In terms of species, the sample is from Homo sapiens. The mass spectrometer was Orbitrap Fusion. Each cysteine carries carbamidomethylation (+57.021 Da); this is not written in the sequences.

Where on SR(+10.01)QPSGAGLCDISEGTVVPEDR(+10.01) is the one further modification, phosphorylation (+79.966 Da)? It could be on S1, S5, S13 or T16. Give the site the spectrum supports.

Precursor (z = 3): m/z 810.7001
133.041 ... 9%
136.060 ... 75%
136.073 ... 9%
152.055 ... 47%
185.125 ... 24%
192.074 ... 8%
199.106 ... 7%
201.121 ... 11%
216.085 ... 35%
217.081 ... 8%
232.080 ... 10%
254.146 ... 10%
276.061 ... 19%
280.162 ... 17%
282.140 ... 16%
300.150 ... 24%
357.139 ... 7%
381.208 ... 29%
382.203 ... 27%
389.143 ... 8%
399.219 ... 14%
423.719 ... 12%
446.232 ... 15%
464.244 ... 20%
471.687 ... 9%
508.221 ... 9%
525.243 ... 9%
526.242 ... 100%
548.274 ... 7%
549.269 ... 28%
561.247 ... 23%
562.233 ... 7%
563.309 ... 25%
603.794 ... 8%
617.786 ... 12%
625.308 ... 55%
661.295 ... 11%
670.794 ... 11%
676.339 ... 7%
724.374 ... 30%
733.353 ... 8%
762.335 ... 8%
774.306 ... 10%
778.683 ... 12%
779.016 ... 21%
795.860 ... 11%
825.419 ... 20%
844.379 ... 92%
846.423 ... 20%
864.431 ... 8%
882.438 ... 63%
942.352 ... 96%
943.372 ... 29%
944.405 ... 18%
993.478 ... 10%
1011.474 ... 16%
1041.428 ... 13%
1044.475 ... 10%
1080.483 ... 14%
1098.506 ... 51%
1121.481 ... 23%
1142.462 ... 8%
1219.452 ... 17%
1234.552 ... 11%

The position is S5, as in SR(+10.01)QPS(+79.97)GAGLCDISEGTVVPEDR(+10.01). The modification must be on S5, not on S1, to fit b2+ at 254.146 and b3+ at 382.203. b7+ at 774.306, y10+ at 1098.506 and b11+ at 1219.452 will fit S5 but will not fit S13. y7+ at 825.419, y8+ at 882.438 and y10+ at 1098.506: consistent with S5, not with T16.

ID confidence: 0.98
Ions assigned: 133.041 [imm. C(cam)], 185.125 [y1+], 201.121 [internal IS], 217.081 [internal SE], 254.146 [b2+], 276.061 [internal CD], 282.140 [y2-H2O+], 300.150 [y2+], 382.203 [b3+], 389.143 [internal LCD], 423.719 [b9-H3PO4++], 508.221 [y4-H2O+], 526.242 [y4+], 548.274 [b5-H3PO4+], 561.247 [b11-H3PO4++], 617.786 [b12-H3PO4++], 625.308 [y5+], 661.295 [b13-H3PO4++], 676.339 [b7-H3PO4+], 724.374 [y6+], 733.353 [b8-H3PO4+], 774.306 [b7+], 825.419 [y7+], 846.423 [b9-H3PO4+], 882.438 [y8+], 944.405 [b9+], 993.478 [y9-H2O+], 1011.474 [y9+], 1080.483 [y10-H2O+], 1098.506 [y10+], 1121.481 [b11-H3PO4+], 1219.452 [b11+], 1234.552 [b12-H3PO4+]